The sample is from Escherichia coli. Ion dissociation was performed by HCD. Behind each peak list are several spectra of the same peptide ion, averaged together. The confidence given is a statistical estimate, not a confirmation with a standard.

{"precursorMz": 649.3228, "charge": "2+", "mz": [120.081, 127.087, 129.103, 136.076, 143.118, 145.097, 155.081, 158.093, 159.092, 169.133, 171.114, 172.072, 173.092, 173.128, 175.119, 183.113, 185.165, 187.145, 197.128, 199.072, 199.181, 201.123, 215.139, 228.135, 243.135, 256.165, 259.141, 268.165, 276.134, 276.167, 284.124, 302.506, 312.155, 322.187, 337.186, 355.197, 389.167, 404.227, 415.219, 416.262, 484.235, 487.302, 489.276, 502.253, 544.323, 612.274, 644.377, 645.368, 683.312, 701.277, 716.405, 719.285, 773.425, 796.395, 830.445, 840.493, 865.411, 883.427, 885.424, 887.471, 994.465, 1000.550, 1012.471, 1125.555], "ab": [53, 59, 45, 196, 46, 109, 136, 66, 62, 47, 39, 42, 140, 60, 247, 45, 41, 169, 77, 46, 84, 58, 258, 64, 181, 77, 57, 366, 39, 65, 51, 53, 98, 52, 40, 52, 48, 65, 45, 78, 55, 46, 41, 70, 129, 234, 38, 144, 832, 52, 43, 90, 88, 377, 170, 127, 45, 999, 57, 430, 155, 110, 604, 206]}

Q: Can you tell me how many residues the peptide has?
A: It contains 11 residues.

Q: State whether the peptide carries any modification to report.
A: Yes: nitration on Y8.

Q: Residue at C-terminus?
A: Arginine, symbol R.

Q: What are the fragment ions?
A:
| m/z | ion |
|---|---|
| 175.12 | y1 +R |
| 276.17 | y2 +T |
| 404.23 | y3 +Q |
| 612.27 | y4 +Y[+44.9851] |
| 683.31 | y5 +A |
| 796.40 | y6 +I |
| 883.43 | y7 +S |
| 1012.47 | y8 +E |
| 1125.56 | y9 +L |
| 173.09 | b2 +AT |
| 415.22 | b4 +LE |
| 502.25 | b5 +S |
| 158.09 | y1-NH3 |
| 259.14 | y2-NH3 |
| 865.41 | y7-H2O |
| 994.47 | y8-H2O |
| 155.08 | b2-H2O |
| 268.17 | b3-H2O |
| 484.24 | b5-H2O |
| 145.10 | a2 |
| 173.13 | SI-CO internal |
| 183.11 | SI-H2O internal |
| 187.15 | TL-CO internal |
| 197.13 | TL-H2O internal |
| 201.12 | SI internal |
| 215.14 | TL internal |
| 243.14 | LE internal |
| 136.08 | immonium Y |

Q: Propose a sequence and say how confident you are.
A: ATLESIAY[+44.9851]QTR
Estimated confidence: very strong, 99%

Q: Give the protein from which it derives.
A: Glycerol kinase (glpK, P0A6F3), residues 380 to 390.

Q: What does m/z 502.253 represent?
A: At m/z 502.253: b5, corresponding to the first 5 residues (ATLES), charge 1+.

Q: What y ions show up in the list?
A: y1, y2, y3, y4, y5, y6, y7, y8 and y9.

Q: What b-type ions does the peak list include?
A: b2, b4 and b5.